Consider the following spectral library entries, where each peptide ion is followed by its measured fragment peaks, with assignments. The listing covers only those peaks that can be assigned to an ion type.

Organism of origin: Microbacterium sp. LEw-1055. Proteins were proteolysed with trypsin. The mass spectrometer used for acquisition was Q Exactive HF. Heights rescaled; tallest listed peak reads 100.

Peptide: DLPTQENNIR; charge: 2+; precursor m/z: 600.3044
(86.097 33) "imm. L/I"
(101.071 9) "imm. Q"
(171.113 51) "PT-CO internal"
(175.119 28) "y1"
(181.098 5) "PT-H2O internal"
(199.108 24) "PT internal"
(201.123 100) "a2"
(288.204 8) "y2"
(516.290 15) "y4"
(645.332 26) "y5"
(756.366 7) "y6-NH3"
(773.391 43) "y6"
(874.435 50) "y7"
(971.486 25) "y8"
Estimated confidence: confident, 99%

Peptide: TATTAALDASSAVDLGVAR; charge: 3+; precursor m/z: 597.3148
(145.097 100) "a2"
(173.092 49) "b2"
(175.119 55) "y1"
(244.128 12) "TAA internal"
(246.157 14) "y2"
(256.129 23) "b3-H2O"
(300.155 13) "ALD internal"
(402.249 81) "y4"
(499.253 19) "b6-H2O"
(515.331 95) "y5"
(630.354 70) "b7"
(729.424 55) "y7"
(800.461 16) "y8"
(887.492 17) "y9"
Estimated confidence: confident, 99%